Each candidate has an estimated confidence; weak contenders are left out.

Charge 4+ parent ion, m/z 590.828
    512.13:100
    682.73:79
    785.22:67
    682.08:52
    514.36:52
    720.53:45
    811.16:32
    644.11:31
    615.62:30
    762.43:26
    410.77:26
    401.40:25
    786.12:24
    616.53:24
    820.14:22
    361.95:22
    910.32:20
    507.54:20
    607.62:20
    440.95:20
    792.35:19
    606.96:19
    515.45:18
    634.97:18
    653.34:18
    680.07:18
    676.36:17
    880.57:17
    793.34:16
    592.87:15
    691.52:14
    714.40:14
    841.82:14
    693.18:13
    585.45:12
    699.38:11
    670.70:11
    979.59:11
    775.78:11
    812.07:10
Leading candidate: SDNPQHLPLEHLVSAHALIIR
Certainty: 99%
Modified residues: none
Elemental formula: C105H170N32O30
Theoretical neutral mass: 2359.2761 Da
Bonds covered: 14 of 20
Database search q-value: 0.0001
Neutral mass: 2359.283 Da
Fragment annotation:
361.95	y6^2+
401.40	y3
410.77	y11^3+
440.95	y8^2+
514.36	y4
515.45	y4 iso1
585.45	y5
592.87	b16^3+
615.62	y11^2+
634.97	b11^2+
680.07	y12^2+
682.08	y18^3+
691.52	b12^2+
720.53	y19^3+
785.22	y14^2+
792.35	b7
811.16	b15-H2O^2+
820.14	b15^2+
841.82	y15^2+
880.57	y8
910.32	y16^2+
979.59	y9

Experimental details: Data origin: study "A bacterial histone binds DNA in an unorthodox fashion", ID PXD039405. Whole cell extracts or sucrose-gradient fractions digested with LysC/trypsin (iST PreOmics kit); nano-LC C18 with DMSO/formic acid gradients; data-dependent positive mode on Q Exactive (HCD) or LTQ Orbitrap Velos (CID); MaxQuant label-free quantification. Recorded for this sample: organism: Bdellovibrio bacteriovorus; material: cells; extract: sucrose gradient top fraction (soluble cytosolic proteins); method: LTQ Orbitrap Velos, CID, 120 min stepped gradient. The protein sample was treated with trypsin for digestion. Frag. method: CID. Low-resolution MS/MS; allow 0.5 m/z on fragment masses.